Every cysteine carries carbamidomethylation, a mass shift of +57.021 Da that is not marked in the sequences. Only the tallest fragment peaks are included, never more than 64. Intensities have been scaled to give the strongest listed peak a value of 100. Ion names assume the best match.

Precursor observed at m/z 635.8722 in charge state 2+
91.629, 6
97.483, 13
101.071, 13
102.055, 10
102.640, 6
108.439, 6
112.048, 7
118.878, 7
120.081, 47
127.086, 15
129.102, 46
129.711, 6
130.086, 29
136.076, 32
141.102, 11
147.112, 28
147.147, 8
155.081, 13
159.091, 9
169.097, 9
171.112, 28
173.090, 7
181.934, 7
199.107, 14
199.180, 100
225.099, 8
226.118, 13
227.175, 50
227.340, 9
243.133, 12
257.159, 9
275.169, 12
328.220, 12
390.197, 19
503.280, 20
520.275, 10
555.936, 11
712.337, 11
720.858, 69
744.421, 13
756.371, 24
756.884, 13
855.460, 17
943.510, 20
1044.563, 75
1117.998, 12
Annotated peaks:
147.112 y1 +K
275.169 y2 +Q
390.197 y3 +D
503.280 y4 +L
744.421 y6 +QI
943.510 y8 +AQ
1044.563 y9 +T
227.175 b2 +LL
328.220 b3 +T
129.102 y1-H2O
130.086 y1-NH3
257.159 y2-H2O
855.460 y7-NH3
199.180 a2
155.081 int. TA-H2O
173.090 int. TA
101.071 immonium Q
Putative peptide: LLTAQQILDQK - 99%
Elemental formula: C56H99N15O18
Monoisotopic mass: 1269.7293 Da
Mass error: +0.5 ppm
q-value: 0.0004
Protein match: ATP-dependent DNA helicase (GSPATT00035858001, A0C7G1)
Taxon: Paramecium tetraurelia
Order taken from the database: A4-Q5, Q6-I7

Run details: The sample originates from Paramecium tetraurelia. The study asks how the Paramecium PiggyMac (Pgm) domesticated transposase and its PgmL partners are targeted during programmed DNA elimination. Proximity labelling proteomes of Pgm and PgmL4a revealed condensin I subunits, and immunoprecipitations of a developmental condensin tested its physical links to the cleavage machinery. Peptides were produced with trypsin as the protease. Instrument used: timsTOF Pro 2.